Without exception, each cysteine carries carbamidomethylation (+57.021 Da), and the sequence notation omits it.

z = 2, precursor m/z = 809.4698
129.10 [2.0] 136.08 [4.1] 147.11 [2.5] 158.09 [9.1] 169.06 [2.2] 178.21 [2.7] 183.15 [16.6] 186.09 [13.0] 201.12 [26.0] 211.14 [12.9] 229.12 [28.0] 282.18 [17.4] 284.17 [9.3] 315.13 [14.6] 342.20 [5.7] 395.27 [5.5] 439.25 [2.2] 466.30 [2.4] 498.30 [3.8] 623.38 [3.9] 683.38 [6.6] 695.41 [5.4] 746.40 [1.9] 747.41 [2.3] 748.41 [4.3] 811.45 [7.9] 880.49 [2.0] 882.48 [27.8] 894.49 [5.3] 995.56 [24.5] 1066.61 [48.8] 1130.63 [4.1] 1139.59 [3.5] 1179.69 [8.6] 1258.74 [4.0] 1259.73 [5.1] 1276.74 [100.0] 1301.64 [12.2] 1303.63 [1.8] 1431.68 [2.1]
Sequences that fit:
1. DILPIALAQNATLHK 0.99
Modified residues: none | Monoisotopic mass: 1616.9250 Da | Bond coverage: 11 of 14 | Species: Trichoplusia ni | Neutral mass: 1616.925 Da | Order taken from the database: D1-I2, N10-A11, T12-L13
Marked peaks:
  147.11 y1
  284.17 y2
  498.30 y4
  683.38 y6
  811.45 y7
  882.48 y8
  995.56 y9
  1066.61 y10
  1179.69 y11
  1276.74 y12
  695.41 y13^2
  229.12 b2
  342.20 b3
  439.25 b4
  623.38 b6
  129.10 y1-H2O
  1258.74 y12-H2O
  1259.73 y12-NH3
  201.12 a2
  158.09 int NA-CO
  183.15 int LP-CO
  186.09 int NA
  211.14 int LP
  282.18 int PIA
  395.27 int LPIA
  466.30 int PIALA

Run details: Organisms in this study: Spodoptera frugiperda and Trichoplusia ni. Enzyme used for proteolysis: trypsin. Charge deconvolution was applied to those fragments whose charge was readable.